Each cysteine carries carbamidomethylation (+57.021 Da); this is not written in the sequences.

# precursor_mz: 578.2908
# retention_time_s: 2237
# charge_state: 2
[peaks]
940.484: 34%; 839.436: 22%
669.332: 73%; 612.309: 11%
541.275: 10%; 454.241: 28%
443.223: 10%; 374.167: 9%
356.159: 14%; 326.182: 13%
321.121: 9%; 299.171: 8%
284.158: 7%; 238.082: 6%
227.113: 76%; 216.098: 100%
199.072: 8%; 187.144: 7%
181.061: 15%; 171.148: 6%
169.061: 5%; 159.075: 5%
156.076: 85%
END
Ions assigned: 156.076 (y(1) +H) | 227.113 (y(2) +A) | 326.182 (y(3) +V) | 454.241 (y(5) +GA) | 541.275 (y(6) +S) | 612.309 (y(7) +A) | 669.332 (y(8) +G) | 839.436 (y(10) +GL) | 940.484 (y(11) +T) | 216.098 (b(2) +SQ) | 374.167 (b(4) +TG) | 199.072 (b(2)-NH3) | 356.159 (b(4)-H2O) | 159.075 (TG internal) | 299.171 (GLGA internal)
Putative peptide: SQTGLGASGAVAH - firm, 99%
Calculated mass: 1154.5680 Da | Observed mass: 1154.567 Da | Order taken from the database: S1-Q2, G9-A10

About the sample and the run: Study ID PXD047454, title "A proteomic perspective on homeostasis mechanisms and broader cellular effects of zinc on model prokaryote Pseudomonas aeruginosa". The sample was sourced from Pseudomonas aeruginosa PAO1. Sample details: material: cells; medium: M9 minimal medium; time: 16 h (mid-log phase). The proteins underwent trypsin digestion. Data acquired on Q Exactive.